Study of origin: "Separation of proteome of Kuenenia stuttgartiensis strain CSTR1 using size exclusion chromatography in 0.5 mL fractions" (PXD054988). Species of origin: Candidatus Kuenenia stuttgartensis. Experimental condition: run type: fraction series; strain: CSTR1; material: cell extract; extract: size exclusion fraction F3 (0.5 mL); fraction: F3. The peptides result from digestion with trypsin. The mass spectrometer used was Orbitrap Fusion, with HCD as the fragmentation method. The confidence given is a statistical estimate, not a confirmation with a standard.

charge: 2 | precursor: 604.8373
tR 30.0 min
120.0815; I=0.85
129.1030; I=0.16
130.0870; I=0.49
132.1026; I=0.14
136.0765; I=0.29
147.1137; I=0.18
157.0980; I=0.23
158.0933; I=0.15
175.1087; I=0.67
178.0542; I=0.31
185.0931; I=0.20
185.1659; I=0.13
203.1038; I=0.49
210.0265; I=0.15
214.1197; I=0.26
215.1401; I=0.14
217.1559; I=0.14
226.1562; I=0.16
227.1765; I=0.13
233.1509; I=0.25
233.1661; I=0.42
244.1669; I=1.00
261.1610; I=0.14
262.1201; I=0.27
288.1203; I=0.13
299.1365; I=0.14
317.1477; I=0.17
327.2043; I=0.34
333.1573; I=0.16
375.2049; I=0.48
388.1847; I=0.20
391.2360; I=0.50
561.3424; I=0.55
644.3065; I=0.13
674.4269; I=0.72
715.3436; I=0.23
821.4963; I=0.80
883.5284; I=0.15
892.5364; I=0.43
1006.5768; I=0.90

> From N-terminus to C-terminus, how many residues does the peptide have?
It contains 11 residues.

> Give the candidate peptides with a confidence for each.
TTNAFLGLFPK
How sure: 99%
Close rivals: none found

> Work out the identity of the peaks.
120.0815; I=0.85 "immonium F"
129.1030; I=0.16 "y1-H2O"
130.0870; I=0.49 "y1-NH3"
132.1026; I=0.14 "none"
136.0765; I=0.29 "none"
147.1137; I=0.18 "y1"
157.0980; I=0.23 "none"
158.0933; I=0.15 "none"
175.1087; I=0.67 "a2"
178.0542; I=0.31 "none"
185.0931; I=0.20 "b2-H2O"
185.1659; I=0.13 "none"
203.1038; I=0.49 "b2"
210.0265; I=0.15 "none"
214.1197; I=0.26 "none"
215.1401; I=0.14 "none"
217.1559; I=0.14 "none"
226.1562; I=0.16 "y2-H2O"
227.1765; I=0.13 "none"
233.1509; I=0.25 "none"
233.1661; I=0.42 "internal FL-CO"
244.1669; I=1.00 "y2"
261.1610; I=0.14 "internal FL"
262.1201; I=0.27 "none"
288.1203; I=0.13 "none"
299.1365; I=0.14 "b3-H2O"
317.1477; I=0.17 "b3"
327.2043; I=0.34 "none"
333.1573; I=0.16 "internal NAF"
375.2049; I=0.48 "none"
388.1847; I=0.20 "b4"
391.2360; I=0.50 "y3"
561.3424; I=0.55 "y5"
644.3065; I=0.13 "none"
674.4269; I=0.72 "y6"
715.3436; I=0.23 "none"
821.4963; I=0.80 "y7"
883.5284; I=0.15 "none"
892.5364; I=0.43 "y8"
1006.5768; I=0.90 "y9"

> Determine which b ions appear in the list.
b2, b3 and b4.